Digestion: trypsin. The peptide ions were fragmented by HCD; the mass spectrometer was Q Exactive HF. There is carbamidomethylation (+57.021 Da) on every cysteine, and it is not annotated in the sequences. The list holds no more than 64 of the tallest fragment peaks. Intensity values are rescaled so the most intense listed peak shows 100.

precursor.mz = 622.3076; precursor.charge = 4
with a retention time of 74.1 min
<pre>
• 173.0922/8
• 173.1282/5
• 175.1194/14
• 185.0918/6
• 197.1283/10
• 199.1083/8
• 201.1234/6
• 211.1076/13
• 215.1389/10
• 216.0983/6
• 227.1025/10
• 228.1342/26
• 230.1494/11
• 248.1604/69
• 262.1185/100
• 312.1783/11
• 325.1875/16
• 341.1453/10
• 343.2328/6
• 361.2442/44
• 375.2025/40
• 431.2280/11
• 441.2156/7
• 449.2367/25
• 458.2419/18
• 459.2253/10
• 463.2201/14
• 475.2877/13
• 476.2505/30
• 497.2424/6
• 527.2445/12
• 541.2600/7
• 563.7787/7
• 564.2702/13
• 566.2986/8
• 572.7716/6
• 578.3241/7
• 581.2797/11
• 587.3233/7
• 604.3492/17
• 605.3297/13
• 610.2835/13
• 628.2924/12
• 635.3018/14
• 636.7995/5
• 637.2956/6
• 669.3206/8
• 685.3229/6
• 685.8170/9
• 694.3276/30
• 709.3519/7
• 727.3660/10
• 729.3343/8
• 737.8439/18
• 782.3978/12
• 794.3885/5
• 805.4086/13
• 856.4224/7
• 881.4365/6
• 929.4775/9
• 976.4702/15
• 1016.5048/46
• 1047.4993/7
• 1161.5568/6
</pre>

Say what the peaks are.
  694.3276 y(13)++
  449.2367 y(3)
  737.8439 y(14)++
  325.1875 int(PVQ)
  976.4702 y(9)
  175.1194 y(1)
  463.2201 y(13)+++
  635.3018 y(5)
  564.2702 y(4)
  805.4086 y(7)
  628.2924 int(PVQSDT)
  527.2445 int(PVQSD)
  581.2797 y(11)++
  312.1783 y(2)
  431.2280 y(3)-H2O
  341.1453 int(PEN)
  685.8170 y(13)-NH3++
  173.0922 b(2)
  566.2986 b(6)-H2O
  729.3343 y(14)-NH3++
  1047.4993 y(10)
  572.7716 y(11)-NH3++
  685.3229 y(13)-H2O++
  881.4365 b(9)-H2O
  1161.5568 y(11)
  637.2956 y(12)-H2O++ isotope
  794.3885 y(15)++
  636.7995 y(12)-H2O++

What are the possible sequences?
  TAPVQSDTVISPENAGNGLADHHR (confidence 0.99)

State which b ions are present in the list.
b2.

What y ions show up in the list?
y1, y2, y3, y4, y5, y7, y9, y10, y11, y13, y14 and y15.

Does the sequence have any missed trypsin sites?
No site was missed.